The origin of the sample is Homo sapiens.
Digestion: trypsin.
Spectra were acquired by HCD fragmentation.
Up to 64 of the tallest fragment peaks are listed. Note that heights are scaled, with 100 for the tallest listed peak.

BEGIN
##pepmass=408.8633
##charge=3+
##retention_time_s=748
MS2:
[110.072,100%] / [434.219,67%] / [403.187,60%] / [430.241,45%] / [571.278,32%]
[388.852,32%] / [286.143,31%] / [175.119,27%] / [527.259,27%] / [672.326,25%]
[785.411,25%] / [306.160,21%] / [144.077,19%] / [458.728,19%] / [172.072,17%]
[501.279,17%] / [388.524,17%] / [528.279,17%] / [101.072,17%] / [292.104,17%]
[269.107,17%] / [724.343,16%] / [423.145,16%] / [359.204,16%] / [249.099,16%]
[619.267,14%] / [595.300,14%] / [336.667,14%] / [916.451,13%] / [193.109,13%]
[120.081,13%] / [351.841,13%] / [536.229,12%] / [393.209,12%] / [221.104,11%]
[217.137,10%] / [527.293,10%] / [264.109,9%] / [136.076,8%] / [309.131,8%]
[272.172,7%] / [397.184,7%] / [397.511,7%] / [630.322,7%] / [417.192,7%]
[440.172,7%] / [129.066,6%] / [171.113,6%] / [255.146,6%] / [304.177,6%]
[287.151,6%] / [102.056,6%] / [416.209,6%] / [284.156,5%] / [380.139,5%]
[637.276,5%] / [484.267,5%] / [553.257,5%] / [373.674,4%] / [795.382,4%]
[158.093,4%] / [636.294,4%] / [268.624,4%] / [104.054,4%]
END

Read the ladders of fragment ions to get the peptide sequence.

From precursor m/z 408.8633 and charge 3+, the neutral mass comes to 1223.568 Da.

From a start of water plus a proton (19.018), the y ions read from the C-terminal end:
y1 175.119: +156.101 = R
y2 306.160: +131.041 = M
y3 434.219: +128.059 = Q
y4 571.278: +137.059 = H
y5 672.326: +101.048 = T
y6 785.411: +113.085 = L/I
y7 916.451: +131.040 = M
Last y ion to whole peptide (MH+): 308.12 = an unresolved gap

The b ions, taken from the N-terminus, build up from a proton (1.007):
b 172.072: +171.065 = a gap consistent with G + N
b 309.131: +137.059 = H
b 440.172: +131.041 = M
b 553.257: +113.085 = L/I

From these steps alone: [gap 171.065]HMLTHQMR. Leu and Ile weigh the same, so both are written L.

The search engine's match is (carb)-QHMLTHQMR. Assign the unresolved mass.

171.065 Da is (carb)-Q, whose residues add up to 171.064.
Its calculated mass is 1223.565 Da, and the precursor gives 1223.568.

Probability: 0.99
Explained peaks: immonium Q (101.07) | immonium M (104.05) | immonium H (110.07) | a1 (144.08) | y1-NH3 (158.09) | b1 (172.07) | y1 (175.12) | int HM (269.11) | y4++ (286.14) | b2-NH3 (292.10) | y2 (306.16) | b2 (309.13) | y5++ (336.67) | y8+++ (351.84) | y6++ (393.21) | p-NH3+++ (403.19) | y3-H2O (416.21) | y3-NH3 (417.19) | b3-NH3 (423.15) | y3 (434.22) | b3 (440.17) | y7++ (458.73) | y8++ (527.26) | b4-NH3 (536.23) | b4 (553.26) | y4 (571.28) | b5-H2O (636.29) | b5-NH3 (637.28) | y5 (672.33) | y6 (785.41) | y7 (916.45)